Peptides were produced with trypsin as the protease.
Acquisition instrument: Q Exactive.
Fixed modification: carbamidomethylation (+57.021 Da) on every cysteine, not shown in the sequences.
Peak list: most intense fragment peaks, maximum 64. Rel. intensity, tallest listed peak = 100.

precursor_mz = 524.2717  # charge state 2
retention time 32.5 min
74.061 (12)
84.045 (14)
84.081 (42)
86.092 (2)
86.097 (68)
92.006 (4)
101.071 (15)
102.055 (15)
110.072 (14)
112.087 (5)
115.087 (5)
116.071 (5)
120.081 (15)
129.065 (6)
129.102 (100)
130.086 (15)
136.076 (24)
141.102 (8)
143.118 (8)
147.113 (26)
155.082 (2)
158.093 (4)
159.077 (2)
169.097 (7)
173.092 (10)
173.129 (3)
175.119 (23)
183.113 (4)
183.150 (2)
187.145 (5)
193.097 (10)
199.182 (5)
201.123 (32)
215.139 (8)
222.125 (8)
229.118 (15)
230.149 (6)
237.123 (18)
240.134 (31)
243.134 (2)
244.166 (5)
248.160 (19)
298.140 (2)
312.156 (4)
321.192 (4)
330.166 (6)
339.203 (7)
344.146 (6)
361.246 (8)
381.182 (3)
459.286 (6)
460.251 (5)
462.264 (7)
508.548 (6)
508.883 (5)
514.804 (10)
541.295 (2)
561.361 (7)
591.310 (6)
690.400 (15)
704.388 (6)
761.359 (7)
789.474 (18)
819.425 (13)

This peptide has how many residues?
The peptide is 9 residues long.

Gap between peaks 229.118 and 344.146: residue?
The residue mass of aspartate (D) is 115.027, which matches the gap of 115.028.

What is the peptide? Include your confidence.
* VEDLELSSR: almost certain, 99%

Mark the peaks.
84.05 = E-H2O immonium, 86.10 = L/I immonium, 102.06 = E immonium, 112.09 = R-NH3 immonium, 158.09 = y1-NH3, 175.12 = y1, 201.12 = a2, 229.12 = b2, 312.16 = int(ELS-H2O), 330.17 = int(ELS), 344.15 = b3, 462.26 = y4, 591.31 = y5, 704.39 = y6, 819.43 = y7
Probably co-isolated: EKVESLLTK/2 at m/z 523.81, with 147.11 = y1, 248.16 = y2, 361.25 = y3, 561.36 = y5, 690.40 = y6, 789.47 = y7